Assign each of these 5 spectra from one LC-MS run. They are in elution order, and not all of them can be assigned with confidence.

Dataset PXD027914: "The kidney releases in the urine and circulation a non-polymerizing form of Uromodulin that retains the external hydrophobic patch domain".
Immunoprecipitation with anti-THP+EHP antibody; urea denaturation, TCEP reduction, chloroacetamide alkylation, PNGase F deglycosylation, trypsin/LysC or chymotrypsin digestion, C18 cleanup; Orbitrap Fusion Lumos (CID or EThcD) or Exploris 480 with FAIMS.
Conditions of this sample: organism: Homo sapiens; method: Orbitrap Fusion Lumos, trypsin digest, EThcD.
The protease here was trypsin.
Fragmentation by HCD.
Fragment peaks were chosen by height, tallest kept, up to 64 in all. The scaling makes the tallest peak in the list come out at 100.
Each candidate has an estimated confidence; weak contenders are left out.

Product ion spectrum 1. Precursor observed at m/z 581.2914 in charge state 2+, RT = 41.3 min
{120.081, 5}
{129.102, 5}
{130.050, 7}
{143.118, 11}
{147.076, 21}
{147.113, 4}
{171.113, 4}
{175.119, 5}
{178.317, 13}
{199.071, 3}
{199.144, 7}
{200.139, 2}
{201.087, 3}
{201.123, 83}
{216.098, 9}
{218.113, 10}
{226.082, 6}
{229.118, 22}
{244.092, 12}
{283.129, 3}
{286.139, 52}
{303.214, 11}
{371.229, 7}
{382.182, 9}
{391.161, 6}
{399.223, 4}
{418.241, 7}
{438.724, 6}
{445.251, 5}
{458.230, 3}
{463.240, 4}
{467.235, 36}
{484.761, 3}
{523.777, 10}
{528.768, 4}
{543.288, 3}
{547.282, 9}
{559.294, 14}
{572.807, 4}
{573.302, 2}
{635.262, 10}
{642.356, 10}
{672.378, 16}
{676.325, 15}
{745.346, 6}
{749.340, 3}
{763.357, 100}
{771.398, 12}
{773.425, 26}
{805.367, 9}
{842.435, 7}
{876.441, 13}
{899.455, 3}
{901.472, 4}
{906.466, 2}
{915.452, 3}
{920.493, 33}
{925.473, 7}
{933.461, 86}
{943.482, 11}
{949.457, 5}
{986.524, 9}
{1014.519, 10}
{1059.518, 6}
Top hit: DIGISEEDRK
Certainty: 0.99
Theoretical neutral mass: 1160.5673 Da | Precursor mass error: +0.8 ppm | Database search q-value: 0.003 | Observed mass: 1160.568 Da | Order not shown by the fragments: none
Interpreted peaks:
{120.081, 5} (unassigned)
{129.102, 5} (y1-H2O+)
{130.050, 7} (unassigned)
{143.118, 11} (int. IG-CO)
{147.076, 21} (unassigned)
{147.113, 4} (y1+)
{171.113, 4} (int. IG)
{175.119, 5} (unassigned)
{178.317, 13} (unassigned)
{199.071, 3} (unassigned)
{199.144, 7} (unassigned)
{200.139, 2} (unassigned)
{201.087, 3} (unassigned)
{201.123, 83} (a2+)
{216.098, 9} (unassigned)
{218.113, 10} (unassigned)
{226.082, 6} (unassigned)
{229.118, 22} (b2+)
{244.092, 12} (unassigned)
{283.129, 3} (unassigned)
{286.139, 52} (b3+)
{303.214, 11} (y2+)
{371.229, 7} (a4+)
{382.182, 9} (y6++)
{391.161, 6} (unassigned)
{399.223, 4} (b4+)
{418.241, 7} (y3+)
{438.724, 6} (y7++)
{445.251, 5} (unassigned)
{458.230, 3} (y8-H2O++)
{463.240, 4} (unassigned)
{467.235, 36} (y8++)
{484.761, 3} (unassigned)
{523.777, 10} (y9++)
{528.768, 4} (unassigned)
{543.288, 3} (unassigned)
{547.282, 9} (y4+)
{559.294, 14} (unassigned)
{572.807, 4} (unassigned)
{573.302, 2} (unassigned)
{635.262, 10} (unassigned)
{642.356, 10} (unassigned)
{672.378, 16} (unassigned)
{676.325, 15} (y5+)
{745.346, 6} (y6-H2O+)
{749.340, 3} (unassigned)
{763.357, 100} (y6+)
{771.398, 12} (unassigned)
{773.425, 26} (unassigned)
{805.367, 9} (unassigned)
{842.435, 7} (unassigned)
{876.441, 13} (y7+)
{899.455, 3} (unassigned)
{901.472, 4} (unassigned)
{906.466, 2} (unassigned)
{915.452, 3} (y8-H2O+)
{920.493, 33} (unassigned)
{925.473, 7} (unassigned)
{933.461, 86} (y8+)
{943.482, 11} (unassigned)
{949.457, 5} (unassigned)
{986.524, 9} (unassigned)
{1014.519, 10} (unassigned)
{1059.518, 6} (unassigned)

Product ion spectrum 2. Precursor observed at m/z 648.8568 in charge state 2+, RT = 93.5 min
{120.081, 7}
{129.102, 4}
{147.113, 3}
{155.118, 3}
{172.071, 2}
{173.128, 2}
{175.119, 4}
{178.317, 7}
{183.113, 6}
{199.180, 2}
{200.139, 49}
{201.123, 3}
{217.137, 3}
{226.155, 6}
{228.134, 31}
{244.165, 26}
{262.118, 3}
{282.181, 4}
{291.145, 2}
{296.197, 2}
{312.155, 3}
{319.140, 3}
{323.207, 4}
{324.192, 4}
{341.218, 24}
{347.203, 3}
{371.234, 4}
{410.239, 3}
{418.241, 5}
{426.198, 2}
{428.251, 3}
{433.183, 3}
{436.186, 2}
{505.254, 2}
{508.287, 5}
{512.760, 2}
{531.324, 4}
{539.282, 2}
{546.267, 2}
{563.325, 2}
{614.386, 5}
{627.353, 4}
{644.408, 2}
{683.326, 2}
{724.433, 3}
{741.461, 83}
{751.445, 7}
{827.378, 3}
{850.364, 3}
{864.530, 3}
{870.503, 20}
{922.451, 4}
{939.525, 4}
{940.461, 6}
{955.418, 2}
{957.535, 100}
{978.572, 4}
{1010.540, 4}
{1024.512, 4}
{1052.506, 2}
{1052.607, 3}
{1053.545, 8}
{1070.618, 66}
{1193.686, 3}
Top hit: (+43.01)-GAFNLHGSLLPK
Certainty: 0.80
Observed mass: 1295.699 Da
Interpreted peaks:
{120.081, 7} (imm F)
{129.102, 4} (y1-H2O+)
{147.113, 3} (y1+)
{155.118, 3} (unassigned)
{172.071, 2} (b2+)
{173.128, 2} (unassigned)
{175.119, 4} (unassigned)
{178.317, 7} (unassigned)
{183.113, 6} (unassigned)
{199.180, 2} (unassigned)
{200.139, 49} (unassigned)
{201.123, 3} (unassigned)
{217.137, 3} (unassigned)
{226.155, 6} (y2-H2O+)
{228.134, 31} (unassigned)
{244.165, 26} (y2+)
{262.118, 3} (unassigned)
{282.181, 4} (unassigned)
{291.145, 2} (a3+)
{296.197, 2} (unassigned)
{312.155, 3} (unassigned)
{319.140, 3} (b3+)
{323.207, 4} (unassigned)
{324.192, 4} (unassigned)
{341.218, 24} (unassigned)
{347.203, 3} (unassigned)
{371.234, 4} (unassigned)
{410.239, 3} (unassigned)
{418.241, 5} (unassigned)
{426.198, 2} (unassigned)
{428.251, 3} (unassigned)
{433.183, 3} (b4+)
{436.186, 2} (unassigned)
{505.254, 2} (unassigned)
{508.287, 5} (unassigned)
{512.760, 2} (unassigned)
{531.324, 4} (unassigned)
{539.282, 2} (unassigned)
{546.267, 2} (b5+)
{563.325, 2} (y10++)
{614.386, 5} (y6+)
{627.353, 4} (unassigned)
{644.408, 2} (unassigned)
{683.326, 2} (b6+)
{724.433, 3} (unassigned)
{741.461, 83} (unassigned)
{751.445, 7} (y7+)
{827.378, 3} (b8+)
{850.364, 3} (unassigned)
{864.530, 3} (y8+)
{870.503, 20} (unassigned)
{922.451, 4} (b9-H2O+)
{939.525, 4} (unassigned)
{940.461, 6} (b9+)
{955.418, 2} (unassigned)
{957.535, 100} (unassigned)
{978.572, 4} (y9+)
{1010.540, 4} (unassigned)
{1024.512, 4} (unassigned)
{1052.506, 2} (unassigned)
{1052.607, 3} (unassigned)
{1053.545, 8} (b10+)
{1070.618, 66} (unassigned)
{1193.686, 3} (unassigned)

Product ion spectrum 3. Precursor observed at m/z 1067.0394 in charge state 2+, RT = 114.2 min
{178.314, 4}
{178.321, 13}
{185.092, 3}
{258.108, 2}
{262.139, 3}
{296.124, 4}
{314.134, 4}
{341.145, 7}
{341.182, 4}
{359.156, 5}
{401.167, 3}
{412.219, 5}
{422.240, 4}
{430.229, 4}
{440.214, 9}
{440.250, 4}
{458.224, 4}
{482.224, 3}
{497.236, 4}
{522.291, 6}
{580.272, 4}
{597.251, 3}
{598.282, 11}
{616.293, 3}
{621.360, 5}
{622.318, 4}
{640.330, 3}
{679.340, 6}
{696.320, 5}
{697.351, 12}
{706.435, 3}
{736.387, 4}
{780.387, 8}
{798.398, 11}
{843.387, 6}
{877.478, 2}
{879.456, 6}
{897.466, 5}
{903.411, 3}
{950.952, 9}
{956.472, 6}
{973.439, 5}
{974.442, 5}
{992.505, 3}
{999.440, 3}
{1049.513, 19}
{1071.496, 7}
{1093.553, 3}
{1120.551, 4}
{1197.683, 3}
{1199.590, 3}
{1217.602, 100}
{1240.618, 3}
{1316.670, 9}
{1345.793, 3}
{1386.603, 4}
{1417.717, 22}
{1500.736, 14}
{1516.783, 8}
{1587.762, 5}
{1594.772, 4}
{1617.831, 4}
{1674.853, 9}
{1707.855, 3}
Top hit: AGETVGTVTVPAPTDDVFIDK isolated at M+1
Certainty: 0.99
Theoretical neutral mass: 2131.0685 Da | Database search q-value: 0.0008 | Observed mass: 2132.064 Da (M+1 peak) | Order not shown by the fragments: A1-E3, P13-D15, F18-I19, D20-K21
Interpreted peaks:
{178.314, 4} (unassigned)
{178.321, 13} (unassigned)
{185.092, 3} (unassigned)
{258.108, 2} (b3+)
{262.139, 3} (y2+)
{296.124, 4} (int. PTD-H2O)
{314.134, 4} (int. PTD)
{341.145, 7} (b4-H2O+)
{341.182, 4} (unassigned)
{359.156, 5} (b4+)
{401.167, 3} (unassigned)
{412.219, 5} (unassigned)
{422.240, 4} (unassigned)
{430.229, 4} (a5+)
{440.214, 9} (b5-H2O+)
{440.250, 4} (unassigned)
{458.224, 4} (b5+)
{482.224, 3} (int. PAPTD)
{497.236, 4} (b6-H2O+)
{522.291, 6} (y4+)
{580.272, 4} (unassigned)
{597.251, 3} (int. PAPTDD)
{598.282, 11} (b7-H2O+)
{616.293, 3} (b7+)
{621.360, 5} (y5+)
{622.318, 4} (unassigned)
{640.330, 3} (unassigned)
{679.340, 6} (unassigned)
{696.320, 5} (unassigned)
{697.351, 12} (b8-H2O+)
{706.435, 3} (unassigned)
{736.387, 4} (y6+)
{780.387, 8} (unassigned)
{798.398, 11} (b9-H2O+)
{843.387, 6} (unassigned)
{877.478, 2} (unassigned)
{879.456, 6} (unassigned)
{897.466, 5} (b10-H2O+)
{903.411, 3} (unassigned)
{950.952, 9} (unassigned)
{956.472, 6} (unassigned)
{973.439, 5} (unassigned)
{974.442, 5} (unassigned)
{992.505, 3} (unassigned)
{999.440, 3} (unassigned)
{1049.513, 19} (y9+)
{1071.496, 7} (unassigned)
{1093.553, 3} (unassigned)
{1120.551, 4} (y10+)
{1197.683, 3} (unassigned)
{1199.590, 3} (y11-H2O+)
{1217.602, 100} (y11+)
{1240.618, 3} (unassigned)
{1316.670, 9} (y12+)
{1345.793, 3} (unassigned)
{1386.603, 4} (unassigned)
{1417.717, 22} (y13+)
{1500.736, 14} (unassigned)
{1516.783, 8} (y14+)
{1587.762, 5} (unassigned)
{1594.772, 4} (unassigned)
{1617.831, 4} (y15+)
{1674.853, 9} (y16+)
{1707.855, 3} (unassigned)

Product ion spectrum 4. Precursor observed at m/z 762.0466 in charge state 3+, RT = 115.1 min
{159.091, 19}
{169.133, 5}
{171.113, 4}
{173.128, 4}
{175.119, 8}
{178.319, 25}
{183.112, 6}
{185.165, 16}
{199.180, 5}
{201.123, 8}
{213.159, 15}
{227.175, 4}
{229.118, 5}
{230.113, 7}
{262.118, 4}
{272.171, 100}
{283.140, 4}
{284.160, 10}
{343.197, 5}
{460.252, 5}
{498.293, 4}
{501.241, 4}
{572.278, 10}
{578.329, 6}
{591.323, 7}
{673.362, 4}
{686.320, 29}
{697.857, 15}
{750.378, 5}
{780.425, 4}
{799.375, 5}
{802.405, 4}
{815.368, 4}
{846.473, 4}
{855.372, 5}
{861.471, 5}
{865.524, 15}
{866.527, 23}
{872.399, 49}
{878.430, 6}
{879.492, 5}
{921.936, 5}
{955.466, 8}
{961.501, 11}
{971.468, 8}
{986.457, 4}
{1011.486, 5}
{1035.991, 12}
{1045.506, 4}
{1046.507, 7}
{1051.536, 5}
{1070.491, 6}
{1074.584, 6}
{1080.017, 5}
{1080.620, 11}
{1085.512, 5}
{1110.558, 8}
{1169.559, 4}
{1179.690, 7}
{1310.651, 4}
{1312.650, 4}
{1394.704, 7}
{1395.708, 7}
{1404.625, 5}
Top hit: VTTPVGPQVGDFNVWNANDPR isolated at M+1
Certainty: 0.99
Theoretical neutral mass: 2282.1080 Da | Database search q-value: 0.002 | Observed mass: 2283.118 Da (M+1 peak) | Order not shown by the fragments: V1-T2, T3-V5, G6-Q8, G10-D11, N18-D19
Interpreted peaks:
{159.091, 19} (imm W)
{169.133, 5} (unassigned)
{171.113, 4} (unassigned)
{173.128, 4} (a2+)
{175.119, 8} (y1+)
{178.319, 25} (unassigned)
{183.112, 6} (b2-H2O+)
{185.165, 16} (unassigned)
{199.180, 5} (unassigned)
{201.123, 8} (b2+)
{213.159, 15} (unassigned)
{227.175, 4} (unassigned)
{229.118, 5} (unassigned)
{230.113, 7} (unassigned)
{262.118, 4} (int. FN)
{272.171, 100} (y2+)
{283.140, 4} (int. GPQ)
{284.160, 10} (b3-H2O+)
{343.197, 5} (unassigned)
{460.252, 5} (unassigned)
{498.293, 4} (b5+)
{501.241, 4} (y4+)
{572.278, 10} (y5+)
{578.329, 6} (int. PVGPQV)
{591.323, 7} (unassigned)
{673.362, 4} (unassigned)
{686.320, 29} (y6+)
{697.857, 15} (unassigned)
{750.378, 5} (unassigned)
{780.425, 4} (b8+)
{799.375, 5} (unassigned)
{802.405, 4} (unassigned)
{815.368, 4} (unassigned)
{846.473, 4} (unassigned)
{855.372, 5} (y7-NH3+)
{861.471, 5} (unassigned)
{865.524, 15} (unassigned)
{866.527, 23} (unassigned)
{872.399, 49} (y7+)
{878.430, 6} (unassigned)
{879.492, 5} (b9+)
{921.936, 5} (unassigned)
{955.466, 8} (unassigned)
{961.501, 11} (unassigned)
{971.468, 8} (y8+)
{986.457, 4} (unassigned)
{1011.486, 5} (unassigned)
{1035.991, 12} (unassigned)
{1045.506, 4} (unassigned)
{1046.507, 7} (unassigned)
{1051.536, 5} (b11+)
{1070.491, 6} (unassigned)
{1074.584, 6} (unassigned)
{1080.017, 5} (unassigned)
{1080.620, 11} (unassigned)
{1085.512, 5} (y9+)
{1110.558, 8} (unassigned)
{1169.559, 4} (unassigned)
{1179.690, 7} (unassigned)
{1310.651, 4} (unassigned)
{1312.650, 4} (b13+)
{1394.704, 7} (b14-NH3+)
{1395.708, 7} (b14-NH3+ iso1)
{1404.625, 5} (y12+)

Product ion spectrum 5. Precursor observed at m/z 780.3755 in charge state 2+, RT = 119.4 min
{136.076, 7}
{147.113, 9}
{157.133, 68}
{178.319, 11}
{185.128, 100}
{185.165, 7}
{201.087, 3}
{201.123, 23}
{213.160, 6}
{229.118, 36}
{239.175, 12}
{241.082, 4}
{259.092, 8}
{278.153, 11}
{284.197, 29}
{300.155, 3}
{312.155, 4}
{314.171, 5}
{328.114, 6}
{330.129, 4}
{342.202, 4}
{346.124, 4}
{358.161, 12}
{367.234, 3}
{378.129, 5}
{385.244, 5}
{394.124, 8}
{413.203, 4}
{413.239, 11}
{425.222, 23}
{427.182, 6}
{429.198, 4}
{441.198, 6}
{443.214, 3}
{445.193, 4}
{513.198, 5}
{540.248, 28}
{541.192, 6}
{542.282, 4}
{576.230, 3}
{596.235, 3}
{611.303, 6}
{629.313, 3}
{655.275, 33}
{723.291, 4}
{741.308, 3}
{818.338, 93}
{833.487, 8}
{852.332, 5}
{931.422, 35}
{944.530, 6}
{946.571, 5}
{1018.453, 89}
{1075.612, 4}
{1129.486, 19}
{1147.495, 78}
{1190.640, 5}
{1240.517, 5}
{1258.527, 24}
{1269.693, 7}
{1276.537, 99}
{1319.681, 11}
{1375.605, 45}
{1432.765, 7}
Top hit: ALVEESIYDDFMK
Certainty: 0.90
Theoretical neutral mass: 1558.7225 Da | Precursor mass error: +8.9 ppm | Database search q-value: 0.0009 | Observed mass: 1558.736 Da | Order not shown by the fragments: A1-L2
Interpreted peaks:
{136.076, 7} (imm Y)
{147.113, 9} (y1+)
{157.133, 68} (a2+)
{178.319, 11} (unassigned)
{185.128, 100} (b2+)
{185.165, 7} (int. LV-CO)
{201.087, 3} (unassigned)
{201.123, 23} (int. SI)
{213.160, 6} (int. LV)
{229.118, 36} (int. VE)
{239.175, 12} (unassigned)
{241.082, 4} (int. EE-H2O)
{259.092, 8} (int. EE)
{278.153, 11} (y2+)
{284.197, 29} (b3+)
{300.155, 3} (unassigned)
{312.155, 4} (unassigned)
{314.171, 5} (unassigned)
{328.114, 6} (int. EES-H2O)
{330.129, 4} (unassigned)
{342.202, 4} (int. LVE)
{346.124, 4} (int. EES)
{358.161, 12} (int. VEE)
{367.234, 3} (unassigned)
{378.129, 5} (int. DDF)
{385.244, 5} (a4+)
{394.124, 8} (int. YDD)
{413.203, 4} (unassigned)
{413.239, 11} (b4+)
{425.222, 23} (y3+)
{427.182, 6} (unassigned)
{429.198, 4} (unassigned)
{441.198, 6} (unassigned)
{443.214, 3} (unassigned)
{445.193, 4} (int. VEES)
{513.198, 5} (unassigned)
{540.248, 28} (y4+)
{541.192, 6} (int. YDDF)
{542.282, 4} (b5+)
{576.230, 3} (unassigned)
{596.235, 3} (unassigned)
{611.303, 6} (b6-H2O+)
{629.313, 3} (b6+)
{655.275, 33} (y5+)
{723.291, 4} (unassigned)
{741.308, 3} (unassigned)
{818.338, 93} (y6+)
{833.487, 8} (unassigned)
{852.332, 5} (unassigned)
{931.422, 35} (y7+)
{944.530, 6} (unassigned)
{946.571, 5} (unassigned)
{1018.453, 89} (y8+)
{1075.612, 4} (unassigned)
{1129.486, 19} (y9-H2O+)
{1147.495, 78} (y9+)
{1190.640, 5} (unassigned)
{1240.517, 5} (unassigned)
{1258.527, 24} (y10-H2O+)
{1269.693, 7} (unassigned)
{1276.537, 99} (y10+)
{1319.681, 11} (unassigned)
{1375.605, 45} (y11+)
{1432.765, 7} (unassigned)